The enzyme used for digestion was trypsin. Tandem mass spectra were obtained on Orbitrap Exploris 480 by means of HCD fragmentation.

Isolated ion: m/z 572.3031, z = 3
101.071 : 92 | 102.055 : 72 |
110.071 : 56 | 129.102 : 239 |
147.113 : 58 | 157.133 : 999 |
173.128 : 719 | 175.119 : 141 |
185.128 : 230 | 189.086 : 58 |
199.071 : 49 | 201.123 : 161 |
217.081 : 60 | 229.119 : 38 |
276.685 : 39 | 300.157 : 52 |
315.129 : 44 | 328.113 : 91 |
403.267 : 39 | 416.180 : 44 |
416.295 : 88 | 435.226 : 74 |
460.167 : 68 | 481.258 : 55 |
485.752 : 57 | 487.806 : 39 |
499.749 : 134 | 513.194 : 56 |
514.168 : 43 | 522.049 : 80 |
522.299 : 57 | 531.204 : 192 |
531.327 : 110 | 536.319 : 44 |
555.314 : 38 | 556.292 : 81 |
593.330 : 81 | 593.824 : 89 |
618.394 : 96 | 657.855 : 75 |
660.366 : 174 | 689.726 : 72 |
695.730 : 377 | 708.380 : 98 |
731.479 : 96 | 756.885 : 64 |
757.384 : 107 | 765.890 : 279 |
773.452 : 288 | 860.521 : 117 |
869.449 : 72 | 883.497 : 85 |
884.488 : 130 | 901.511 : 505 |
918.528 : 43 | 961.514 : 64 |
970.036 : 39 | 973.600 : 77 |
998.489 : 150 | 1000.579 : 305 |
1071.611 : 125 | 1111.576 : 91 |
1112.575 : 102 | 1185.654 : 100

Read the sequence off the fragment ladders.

For precursor m/z 572.3031 and charge 3+: neutral mass 1713.887 Da.

The y series goes from the C-terminus, and its starting value is water plus a proton (19.018):
y1 175.119: +156.101 = R
y3 416.295: +241.176 = a gap that may be K + L/I (this step gives no order)
y4 531.327: +115.032 = D
y5 660.366: +129.039 = E
y6 773.452: +113.086 = L/I
y7 901.511: +128.059 = Q
y8 1000.579: +99.068 = V
y9 1071.611: +71.032 = A
y10 1185.654: +114.043 = N
Going from the last y ion to the whole peptide (MH+): 529.24 = an unresolved gap

b series (read from the N-terminus; start 1.007, a proton):
b2 185.128: +184.121 = a gap that may be A + L/I (this step gives no order)
b3 300.157: +115.029 = D

b 300.157 plus y 1185.654 differs from the neutral mass plus two protons by 230.09 = a gap that may be E + T, or M + V (this step gives no order)

Sequence with mass gaps: [gap 184.121]D[gap 230.09]NAVQLED[gap 241.176]R. Each L may be isoleucine.

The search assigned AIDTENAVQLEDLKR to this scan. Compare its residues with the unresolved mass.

184.121 Da is AI, whose residues add up to 184.121.
230.09 Da is TE, whose residues add up to 230.090.
241.176 Da is LK, whose residues add up to 241.179.
Peptide mass: 1713.890 Da (calculated).

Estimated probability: 99%
Annotated peaks: immonium Q 101.071, immonium E 102.055, a_2 157.133, y_1 175.119, b_2 185.128, int(DT-CO) 189.086, int(DT-H2O) 199.071, int(DT) 217.081, int(ID) 229.119, b_3 300.157, int(ENA) 315.129, int(TENA) 416.180, y_3 416.295, int(DTEN) 460.167, y_4 531.327, y_9^2 536.319, y_10^2 593.330, y_11^2 657.855, y_5 660.366, y_12^2 708.380, y_13-H2O^2 756.885, y_13-NH3^2 757.384, y_13^2 765.890, y_6 773.452, y_7-H2O 883.497, y_7-NH3 884.488, y_7 901.511, y_8 1000.579, y_9 1071.611, y_10 1185.654
Probably co-isolated: TVPVRNLSSDELLELSKKQK/4 at m/z 571.83, with y_1 147.113, b_2 201.123, y_3 403.267, y_5 618.394, y_6 731.479, y_7 860.521, y_8 973.600